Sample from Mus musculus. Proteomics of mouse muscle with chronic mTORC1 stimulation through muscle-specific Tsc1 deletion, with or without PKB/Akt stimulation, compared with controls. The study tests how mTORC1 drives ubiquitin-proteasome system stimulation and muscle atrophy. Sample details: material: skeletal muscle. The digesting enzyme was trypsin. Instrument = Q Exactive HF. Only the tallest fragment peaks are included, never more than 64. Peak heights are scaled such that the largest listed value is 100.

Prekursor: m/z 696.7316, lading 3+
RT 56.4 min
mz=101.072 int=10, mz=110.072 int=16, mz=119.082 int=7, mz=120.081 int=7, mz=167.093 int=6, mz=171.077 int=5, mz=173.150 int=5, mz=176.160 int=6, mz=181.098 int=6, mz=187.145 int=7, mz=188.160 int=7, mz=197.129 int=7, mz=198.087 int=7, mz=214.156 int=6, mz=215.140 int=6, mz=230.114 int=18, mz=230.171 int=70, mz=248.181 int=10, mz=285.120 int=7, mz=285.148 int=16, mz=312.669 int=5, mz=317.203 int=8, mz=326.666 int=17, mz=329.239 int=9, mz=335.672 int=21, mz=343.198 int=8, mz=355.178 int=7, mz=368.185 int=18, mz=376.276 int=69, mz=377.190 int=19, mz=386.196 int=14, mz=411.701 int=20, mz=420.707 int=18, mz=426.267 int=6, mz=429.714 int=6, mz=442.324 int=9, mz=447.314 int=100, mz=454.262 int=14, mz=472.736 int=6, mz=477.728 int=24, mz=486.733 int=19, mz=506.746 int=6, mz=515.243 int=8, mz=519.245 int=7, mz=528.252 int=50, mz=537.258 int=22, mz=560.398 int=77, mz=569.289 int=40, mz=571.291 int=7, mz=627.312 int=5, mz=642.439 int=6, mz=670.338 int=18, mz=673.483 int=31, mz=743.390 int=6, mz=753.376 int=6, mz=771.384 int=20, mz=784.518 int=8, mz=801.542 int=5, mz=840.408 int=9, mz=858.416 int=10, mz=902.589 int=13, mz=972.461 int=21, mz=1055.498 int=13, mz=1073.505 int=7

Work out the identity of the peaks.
[(447.314, "y2"), (560.398, "y3"), (230.171, "cleaved tag"), (376.276, "y1"), (528.252, "b8-H2O^2"), (569.289, "b3"), (673.483, "y4"), (477.728, "b7-H2O^2"), (537.258, "b8^2"), (972.461, "b7"), (335.672, "b4^2"), (771.384, "b5"), (486.733, "b7^2"), (377.190, "b5-H2O^2"), (420.707, "b6-H2O^2"), (670.338, "b4"), (230.114, "TQ internal"), (326.666, "b4-H2O^2"), (110.072, "imm(H)"), (285.148, "b3^2"), (454.262, "b2"), (386.196, "b5^2"), (902.589, "y6"), (1055.498, "b8-H2O"), (858.416, "b6"), (101.072, "imm(Q)"), (840.408, "b6-H2O"), (317.203, "b1"), (343.198, "LTQ internal"), (784.518, "y5-NH3"), (1073.505, "b8"), (197.129, "TL-H2O internal"), (187.145, "TL-CO internal"), (426.267, "a2"), (215.140, "TL internal"), (753.376, "b5-H2O"), (429.714, "b6^2"), (743.390, "a5"), (801.542, "y5")]

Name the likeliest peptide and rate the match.
[+229.1629]-SHDTTSNTLTQLLAK[+229.1629] [near certain, 99%]

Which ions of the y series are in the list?
y1, y2, y3, y4, y5 and y6.